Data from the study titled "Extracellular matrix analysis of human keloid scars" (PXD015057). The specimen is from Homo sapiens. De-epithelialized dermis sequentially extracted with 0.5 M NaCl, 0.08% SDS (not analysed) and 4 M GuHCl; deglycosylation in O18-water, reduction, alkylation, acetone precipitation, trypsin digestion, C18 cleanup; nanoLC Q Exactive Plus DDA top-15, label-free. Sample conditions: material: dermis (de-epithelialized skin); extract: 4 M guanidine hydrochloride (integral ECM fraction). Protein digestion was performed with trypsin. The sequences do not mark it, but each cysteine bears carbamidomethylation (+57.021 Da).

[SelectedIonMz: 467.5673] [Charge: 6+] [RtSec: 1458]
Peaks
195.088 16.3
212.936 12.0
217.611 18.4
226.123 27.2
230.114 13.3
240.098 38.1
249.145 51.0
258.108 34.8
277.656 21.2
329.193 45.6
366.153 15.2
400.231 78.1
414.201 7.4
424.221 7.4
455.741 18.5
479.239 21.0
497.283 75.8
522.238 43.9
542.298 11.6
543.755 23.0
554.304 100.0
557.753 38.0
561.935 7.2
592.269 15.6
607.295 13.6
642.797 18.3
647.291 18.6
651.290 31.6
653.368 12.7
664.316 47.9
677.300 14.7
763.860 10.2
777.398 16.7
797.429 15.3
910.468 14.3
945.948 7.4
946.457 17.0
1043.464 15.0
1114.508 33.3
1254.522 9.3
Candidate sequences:
1. GHNGLQGLP[+15.9949]GIAGHHGDQGAP[+15.9949]GSVGPAGPR - long shot
Fragment matches: b2 at 195.088 | internal P[+15.9949]GS-H2O at 240.098 | y5^2 at 249.145 | internal P[+15.9949]GS at 258.108 | y6^2 at 277.656 | y3 at 329.193 | b4 at 366.153 | y4 at 400.231 | internal P[+15.9949]GSVG at 414.201 | y10^2 at 455.741 | b5 at 479.239 | y5 at 497.283 | y6 at 554.304 | b6 at 607.295 | b7-NH3 at 647.291 | y7 at 653.368 | b7 at 664.316 | b8 at 777.398 | y9 at 797.429 | y10 at 910.468 | b20^2 at 945.948